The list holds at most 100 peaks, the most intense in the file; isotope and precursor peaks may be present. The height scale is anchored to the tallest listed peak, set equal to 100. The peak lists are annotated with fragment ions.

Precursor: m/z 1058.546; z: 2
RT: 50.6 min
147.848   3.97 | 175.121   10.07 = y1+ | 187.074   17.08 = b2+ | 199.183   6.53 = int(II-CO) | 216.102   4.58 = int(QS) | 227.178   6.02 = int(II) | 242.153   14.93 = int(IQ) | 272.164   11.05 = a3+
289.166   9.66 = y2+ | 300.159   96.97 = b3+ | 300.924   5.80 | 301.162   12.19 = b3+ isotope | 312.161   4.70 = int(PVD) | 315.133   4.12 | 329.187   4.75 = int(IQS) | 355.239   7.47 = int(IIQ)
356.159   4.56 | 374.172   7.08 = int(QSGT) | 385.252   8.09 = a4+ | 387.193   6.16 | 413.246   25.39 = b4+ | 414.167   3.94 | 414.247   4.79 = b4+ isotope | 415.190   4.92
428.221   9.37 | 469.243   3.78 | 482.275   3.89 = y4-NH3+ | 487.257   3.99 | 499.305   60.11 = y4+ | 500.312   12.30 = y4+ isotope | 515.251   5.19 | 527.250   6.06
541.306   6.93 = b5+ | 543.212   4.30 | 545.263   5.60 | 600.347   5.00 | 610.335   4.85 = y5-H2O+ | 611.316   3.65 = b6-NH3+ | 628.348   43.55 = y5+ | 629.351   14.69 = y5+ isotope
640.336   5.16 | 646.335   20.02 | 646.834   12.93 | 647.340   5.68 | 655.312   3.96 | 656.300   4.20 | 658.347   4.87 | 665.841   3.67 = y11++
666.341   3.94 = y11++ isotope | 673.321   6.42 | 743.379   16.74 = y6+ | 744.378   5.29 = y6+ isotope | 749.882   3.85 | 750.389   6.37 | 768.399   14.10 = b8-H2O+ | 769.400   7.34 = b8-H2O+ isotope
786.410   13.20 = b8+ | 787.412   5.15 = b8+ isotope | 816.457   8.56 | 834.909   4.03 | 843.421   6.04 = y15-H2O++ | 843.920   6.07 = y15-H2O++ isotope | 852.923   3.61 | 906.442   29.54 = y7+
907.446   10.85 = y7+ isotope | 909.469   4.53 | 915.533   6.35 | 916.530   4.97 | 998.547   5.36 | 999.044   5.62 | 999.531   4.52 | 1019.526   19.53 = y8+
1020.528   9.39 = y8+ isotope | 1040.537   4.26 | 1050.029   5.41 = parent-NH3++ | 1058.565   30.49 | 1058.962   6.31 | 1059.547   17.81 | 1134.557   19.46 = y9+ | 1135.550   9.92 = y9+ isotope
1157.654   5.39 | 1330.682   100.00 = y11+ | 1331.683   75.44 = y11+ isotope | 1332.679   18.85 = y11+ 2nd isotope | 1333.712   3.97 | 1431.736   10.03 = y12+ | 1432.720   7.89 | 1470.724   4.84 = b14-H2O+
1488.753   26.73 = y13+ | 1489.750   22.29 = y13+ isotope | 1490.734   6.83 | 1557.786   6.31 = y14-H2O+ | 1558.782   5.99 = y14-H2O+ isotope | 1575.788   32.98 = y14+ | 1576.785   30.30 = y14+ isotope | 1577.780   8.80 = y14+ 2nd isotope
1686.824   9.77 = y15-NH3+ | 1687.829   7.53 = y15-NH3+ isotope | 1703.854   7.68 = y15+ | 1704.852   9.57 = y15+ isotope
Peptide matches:
  GEIIQSGTPVDIYDEPINR, 99%
Monoisotopic mass: 2115.0484 Da
Bond coverage: 15 of 18
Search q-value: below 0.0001
Protein's organism: Carnobacterium divergens
Observed mass: 2115.077 Da

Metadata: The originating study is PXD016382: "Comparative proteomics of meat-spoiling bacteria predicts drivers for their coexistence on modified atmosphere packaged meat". Sample details: material: bacterial cells; medium: meat simulation medium; time: exponential growth phase. The digesting enzyme was trypsin. Spectra were acquired by HCD fragmentation; the instrument was Q Exactive HF-X.